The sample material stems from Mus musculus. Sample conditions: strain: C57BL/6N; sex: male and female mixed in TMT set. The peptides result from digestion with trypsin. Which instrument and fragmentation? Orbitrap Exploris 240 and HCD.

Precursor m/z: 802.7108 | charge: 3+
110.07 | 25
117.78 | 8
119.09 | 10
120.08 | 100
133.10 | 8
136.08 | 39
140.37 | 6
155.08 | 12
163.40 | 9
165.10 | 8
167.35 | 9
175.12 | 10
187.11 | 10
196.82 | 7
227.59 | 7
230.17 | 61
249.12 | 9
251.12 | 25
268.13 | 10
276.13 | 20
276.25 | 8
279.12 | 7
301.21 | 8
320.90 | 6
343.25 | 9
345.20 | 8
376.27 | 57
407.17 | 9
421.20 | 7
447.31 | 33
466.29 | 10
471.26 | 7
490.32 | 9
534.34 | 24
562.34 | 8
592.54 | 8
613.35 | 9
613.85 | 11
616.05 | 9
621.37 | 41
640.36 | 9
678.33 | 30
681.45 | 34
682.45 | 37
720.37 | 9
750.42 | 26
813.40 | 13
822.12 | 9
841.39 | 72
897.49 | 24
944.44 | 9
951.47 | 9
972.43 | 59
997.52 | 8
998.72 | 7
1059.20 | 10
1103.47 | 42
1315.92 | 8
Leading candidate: [TMT6plex]-N[Deamidated]GFEYMMFQMFESSAK[TMT6plex]
Match confidence: almost certain
Modifications: a TMT 6/10/11-plex tag on the N-terminus, deamidation on N1 and a TMT 6/10/11-plex tag on K16
Chemical formula: C103[13C]8H162N20[15N]2O31S3
Precursor error: -1.7 ppm
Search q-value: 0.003
Protein: Inhibitor of carbonic anhydrase (Inhca, Q9DBD0)
Position in protein: 633-648
Taxon: Mus musculus
Neutral mass: 2405.111 Da
Order taken from the database: G2-E4, F8-M10
Fragment assignments:
110.07 | 25 "n/a"
117.78 | 8 "n/a"
119.09 | 10 "n/a"
120.08 | 100 "immonium F"
133.10 | 8 "n/a"
136.08 | 39 "immonium Y"
140.37 | 6 "n/a"
155.08 | 12 "n/a"
163.40 | 9 "n/a"
165.10 | 8 "n/a"
167.35 | 9 "n/a"
175.12 | 10 "n/a"
187.11 | 10 "n/a"
196.82 | 7 "n/a"
227.59 | 7 "n/a"
230.17 | 61 "tag ion"
249.12 | 9 "n/a"
251.12 | 25 "internal MF-CO"
268.13 | 10 "n/a"
276.13 | 20 "internal FQ"
276.25 | 8 "n/a"
279.12 | 7 "internal MF"
301.21 | 8 "n/a"
320.90 | 6 "n/a"
343.25 | 9 "n/a"
345.20 | 8 "b1"
376.27 | 57 "y1"
407.17 | 9 "internal MFQ"
421.20 | 7 "n/a"
447.31 | 33 "y2"
466.29 | 10 "n/a"
471.26 | 7 "n/a"
490.32 | 9 "n/a"
534.34 | 24 "y3"
562.34 | 8 "n/a"
592.54 | 8 "n/a"
613.35 | 9 "n/a"
613.85 | 11 "n/a"
616.05 | 9 "n/a"
621.37 | 41 "y4"
640.36 | 9 "n/a"
678.33 | 30 "b4"
681.45 | 34 "n/a"
682.45 | 37 "n/a"
720.37 | 9 "n/a"
750.42 | 26 "y5"
813.40 | 13 "a5"
822.12 | 9 "n/a"
841.39 | 72 "b5"
897.49 | 24 "y6"
944.44 | 9 "a6"
951.47 | 9 "n/a"
972.43 | 59 "b6"
997.52 | 8 "n/a"
998.72 | 7 "n/a"
1059.20 | 10 "n/a"
1103.47 | 42 "b7"
1315.92 | 8 "n/a"